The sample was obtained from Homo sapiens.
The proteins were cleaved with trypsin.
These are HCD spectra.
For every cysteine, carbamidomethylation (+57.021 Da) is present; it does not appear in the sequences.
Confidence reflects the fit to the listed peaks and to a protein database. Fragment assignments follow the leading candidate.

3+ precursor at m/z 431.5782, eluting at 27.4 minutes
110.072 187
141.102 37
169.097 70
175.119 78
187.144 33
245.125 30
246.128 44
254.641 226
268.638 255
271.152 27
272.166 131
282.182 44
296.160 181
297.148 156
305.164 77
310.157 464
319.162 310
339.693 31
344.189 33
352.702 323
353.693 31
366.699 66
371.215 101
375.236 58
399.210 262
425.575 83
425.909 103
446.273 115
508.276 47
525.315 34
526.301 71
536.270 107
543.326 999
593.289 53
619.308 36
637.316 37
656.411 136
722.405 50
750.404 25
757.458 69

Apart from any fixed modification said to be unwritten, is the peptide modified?
None.

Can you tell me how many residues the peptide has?
12 amino acid residues.

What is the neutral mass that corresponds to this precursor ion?
1291.713 Da, the result of (m/z minus 1.00728) times 3.

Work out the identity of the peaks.
y1 +R 175.119, y3 +LS 375.236, y4 +A 446.273, y5 +P 543.326, y5++ 272.166, y6 +L 656.411, y7 +T 757.458, b3 +RGG 271.152, b4 +Q 399.210, b5 +H 536.270, b5++ 268.638, b6 +T 637.316, b6++ 319.162, b7 +L 750.404, y2-NH3 245.125, y5-H2O 525.315, y5-NH3 526.301, b6-H2O 619.308, b6-H2O++ 310.157, b7-H2O++ 366.699, a4 371.215, a5 508.276, a7 722.405, p-H2O+++ 425.575, int(PA-CO) 141.102, int(PA) 169.097, int(LPA) 282.182, imm. H 110.072, p-H2O+++ isotope 425.909

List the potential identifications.
RGGQHTLPALSR
ID confidence: confident, 99%

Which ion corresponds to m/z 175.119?
What appears at m/z 175.119 is y1, namely the last residue (R), charge 1+.

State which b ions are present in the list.
b3, b4, b5, b6 and b7.

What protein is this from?
Regulator of G-protein signaling 3 (RGS3, P49796), residues 448 to 459.